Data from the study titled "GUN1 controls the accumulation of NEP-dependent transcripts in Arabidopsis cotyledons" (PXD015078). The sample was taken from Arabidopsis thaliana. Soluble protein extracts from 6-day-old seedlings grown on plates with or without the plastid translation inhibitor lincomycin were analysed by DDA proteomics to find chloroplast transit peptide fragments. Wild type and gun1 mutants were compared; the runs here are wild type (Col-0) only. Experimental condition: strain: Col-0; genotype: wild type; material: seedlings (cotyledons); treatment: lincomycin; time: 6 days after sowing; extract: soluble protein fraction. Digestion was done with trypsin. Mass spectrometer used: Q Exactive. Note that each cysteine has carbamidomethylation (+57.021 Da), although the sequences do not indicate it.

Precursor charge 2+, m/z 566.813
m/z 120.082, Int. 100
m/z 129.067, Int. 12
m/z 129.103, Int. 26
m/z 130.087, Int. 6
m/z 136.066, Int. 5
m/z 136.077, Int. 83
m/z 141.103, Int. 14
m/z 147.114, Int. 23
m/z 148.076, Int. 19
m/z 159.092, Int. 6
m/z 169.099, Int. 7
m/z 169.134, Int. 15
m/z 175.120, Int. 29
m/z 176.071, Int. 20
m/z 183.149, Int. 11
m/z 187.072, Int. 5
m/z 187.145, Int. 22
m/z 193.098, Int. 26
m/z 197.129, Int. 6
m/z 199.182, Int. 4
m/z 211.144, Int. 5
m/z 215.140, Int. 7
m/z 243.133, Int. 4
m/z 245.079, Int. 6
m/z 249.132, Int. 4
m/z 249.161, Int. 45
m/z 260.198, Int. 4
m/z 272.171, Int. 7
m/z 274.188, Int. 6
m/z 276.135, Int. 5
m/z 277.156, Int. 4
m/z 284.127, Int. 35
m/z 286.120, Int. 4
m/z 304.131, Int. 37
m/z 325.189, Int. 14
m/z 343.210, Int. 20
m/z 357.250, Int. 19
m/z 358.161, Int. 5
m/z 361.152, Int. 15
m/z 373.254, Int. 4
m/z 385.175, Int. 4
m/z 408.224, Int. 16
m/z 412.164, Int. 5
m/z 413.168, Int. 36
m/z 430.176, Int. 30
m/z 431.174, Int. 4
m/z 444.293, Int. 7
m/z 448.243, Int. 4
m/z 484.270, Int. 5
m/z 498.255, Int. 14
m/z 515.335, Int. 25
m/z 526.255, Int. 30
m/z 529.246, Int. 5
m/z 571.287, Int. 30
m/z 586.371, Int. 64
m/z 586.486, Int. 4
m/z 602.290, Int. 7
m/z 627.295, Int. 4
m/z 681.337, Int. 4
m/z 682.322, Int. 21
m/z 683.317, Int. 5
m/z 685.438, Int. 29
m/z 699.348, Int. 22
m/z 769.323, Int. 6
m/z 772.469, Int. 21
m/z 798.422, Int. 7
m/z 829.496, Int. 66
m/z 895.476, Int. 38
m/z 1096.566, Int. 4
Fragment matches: y1 at 175.120, y2 at 274.188, y3 at 373.254, y4 at 444.293, y5 at 515.335, y6 at 586.371, y7 at 685.438, y8 at 772.469, y9 at 829.496, b1 at 176.071, b2 at 304.131, b3 at 361.152, b2-H2O at 286.120, b4-H2O at 430.176, b5-H2O at 529.246, a1 at 148.076, a2 at 276.135, immonium F at 120.082
Call: (fo)-FQGSVAAAVVR
Estimated confidence: very likely, 90%
Also possible: none
PTMs: formylation on the N-terminus | Elemental formula: C50H81N15O15 | Calculated monoisotopic mass: 1131.6037 Da | Cleavages seen: 10 of 10 | Order not shown by the fragments: none